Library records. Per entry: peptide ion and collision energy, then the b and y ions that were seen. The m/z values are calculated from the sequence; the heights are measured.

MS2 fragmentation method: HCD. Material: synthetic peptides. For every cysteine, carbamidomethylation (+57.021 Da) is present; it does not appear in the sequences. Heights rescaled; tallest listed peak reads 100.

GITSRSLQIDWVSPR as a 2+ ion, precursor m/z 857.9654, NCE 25
171.11 1 <b2>
175.12 2 <y1>
272.17 7 <y2>
359.20 5 <y3>
458.27 2 <y4>
515.29 4 <b5>
536.29 1 <b10^2+>
602.33 1 <b6>
629.33 1 <b11^2+>
644.35 100 <y5>
678.87 1 <b12^2+>
678.87 1 <y11^2+>
715.41 1 <b7>
722.38 2 <b13^2+>
722.39 2 <y12^2+>
759.38 4 <y6>
772.91 1 <y13^2+>
843.47 11 <b8>
872.46 3 <y7>
956.55 2 <b9>
1000.52 2 <y8>
1071.58 78 <b10>
1113.61 2 <y9>
1200.64 6 <y10>
1257.66 1 <b11>
1356.73 4 <b12>
1356.74 4 <y11>
1443.76 3 <b13>
1443.77 3 <y12>
1540.81 1 <b14>

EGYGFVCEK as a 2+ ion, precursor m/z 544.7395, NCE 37
147.11 16 <y1>
187.07 11 <b2>
268.13 1 <y4^2+>
276.16 22 <y2>
341.67 2 <y5^2+>
350.13 1 <b3>
436.19 100 <y3>
451.71 1 <y7^2+>
535.25 71 <y4>
682.32 25 <y5>
739.34 72 <y6>
902.41 6 <y7>
959.43 4 <y8>

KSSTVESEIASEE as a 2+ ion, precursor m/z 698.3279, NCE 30
148.06 84 <y1>
216.13 4 <b2>
277.10 45 <y2>
303.17 3 <b3>
360.18 1 <b7^2+>
364.14 62 <y3>
404.21 6 <b4>
424.70 14 <b8^2+>
435.17 31 <y4>
481.25 21 <b9^2+>
503.28 26 <b5>
516.76 12 <b10^2+>
548.26 10 <y5>
560.28 8 <b11^2+>
624.80 3 <b12^2+>
632.33 31 <b6>
677.30 2 <y6>
719.36 13 <b7>
764.33 2 <y7>
848.40 100 <b8>
893.37 1 <y8>
961.48 78 <b9>
1032.52 72 <b10>
1119.55 30 <b11>
1248.60 10 <b12>